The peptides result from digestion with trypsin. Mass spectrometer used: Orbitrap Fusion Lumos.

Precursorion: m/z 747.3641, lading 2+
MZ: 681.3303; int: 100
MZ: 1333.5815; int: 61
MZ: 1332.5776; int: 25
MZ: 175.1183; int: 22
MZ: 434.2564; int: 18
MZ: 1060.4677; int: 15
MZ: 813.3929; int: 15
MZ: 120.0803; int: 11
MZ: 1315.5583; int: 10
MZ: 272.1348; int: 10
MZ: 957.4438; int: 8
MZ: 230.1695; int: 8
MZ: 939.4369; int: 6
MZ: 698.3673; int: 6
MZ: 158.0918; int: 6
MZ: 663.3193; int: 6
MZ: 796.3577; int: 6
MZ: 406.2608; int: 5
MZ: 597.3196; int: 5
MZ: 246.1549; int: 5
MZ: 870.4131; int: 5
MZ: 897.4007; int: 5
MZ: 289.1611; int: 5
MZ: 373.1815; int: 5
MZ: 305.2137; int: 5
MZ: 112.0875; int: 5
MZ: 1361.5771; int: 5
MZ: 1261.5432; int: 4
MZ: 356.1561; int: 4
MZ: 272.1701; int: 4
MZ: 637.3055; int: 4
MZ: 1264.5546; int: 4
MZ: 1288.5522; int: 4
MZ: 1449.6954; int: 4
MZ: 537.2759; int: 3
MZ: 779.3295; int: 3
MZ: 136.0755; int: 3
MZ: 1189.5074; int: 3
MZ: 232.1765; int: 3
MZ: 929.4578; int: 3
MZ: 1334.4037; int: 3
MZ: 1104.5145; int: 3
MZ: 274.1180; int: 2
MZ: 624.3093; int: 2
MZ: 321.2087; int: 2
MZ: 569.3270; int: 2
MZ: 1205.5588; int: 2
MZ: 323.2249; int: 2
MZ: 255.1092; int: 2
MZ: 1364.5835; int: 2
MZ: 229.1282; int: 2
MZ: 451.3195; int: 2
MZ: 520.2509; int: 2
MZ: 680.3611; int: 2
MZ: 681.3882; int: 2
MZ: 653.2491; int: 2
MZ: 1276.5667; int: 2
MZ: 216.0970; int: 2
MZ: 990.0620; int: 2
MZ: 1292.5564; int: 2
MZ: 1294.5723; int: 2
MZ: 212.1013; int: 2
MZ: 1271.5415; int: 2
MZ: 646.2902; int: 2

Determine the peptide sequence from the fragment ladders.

The precursor sits at m/z 747.3641 with charge 2+, so the neutral mass is 1492.714 Da.

For the y series, read from the C-terminus and start from water plus a proton (19.018):
y1 175.1183: +156.1005 = R
y2 289.1611: +114.0428 = N
y4 537.2759: +248.1148 = a gap that fits F + T (order open)
y5 624.3093: +87.0334 = S
y6 681.3303: +57.0210 = G
y7 796.3577: +115.0274 = D
y8 897.4007: +101.0430 = T
y9 1060.4677: +163.0670 = Y
Gap between the last y ion and the whole peptide (MH+): 433.25 = E with the terminal +304.21

b series, read from the N-terminus, beginning at a proton (1.007):
b1 434.2564: +433.2491 = E with the terminal +304.21
b2 597.3196: +163.0632 = Y
b3 698.3673: +101.0477 = T
b4 813.3929: +115.0256 = D
b5 870.4131: +57.0202 = G
b6 957.4438: +87.0307 = S
b7 1104.5145: +147.0707 = F
b8 1205.5588: +101.0443 = T
Spacing between the final b ion and MH+ minus water: 270.15 = a gap that fits N + R (order open)

Calculated mass 1492.712 Da; matched peptide [TMTpro]-EYTDGSFTNR.

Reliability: 0.99
Peaks accounted for: 681.33 -> y6, 175.12 -> y1, 434.26 -> b1, 1060.47 -> y9, 813.39 -> b4, 120.08 -> imm. F, 272.13 -> y2-NH3, 957.44 -> b6, 939.44 -> b6-H2O, 698.37 -> b3, 158.09 -> y1-NH3, 663.32 -> y6-H2O, 796.36 -> y7, 406.26 -> a1, 597.32 -> b2, 870.41 -> b5, 897.40 -> y8, 289.16 -> y2, 373.18 -> y3-NH3, 305.21 -> whole tag, 112.09 -> imm. R-NH3, 537.28 -> y4, 779.33 -> y7-NH3, 136.08 -> imm. Y, 929.46 -> a6, 1104.51 -> b7, 624.31 -> y5, 569.33 -> a2, 1205.56 -> b8, 520.25 -> y4-NH3, 680.36 -> b3-H2O, 216.10 -> internal TN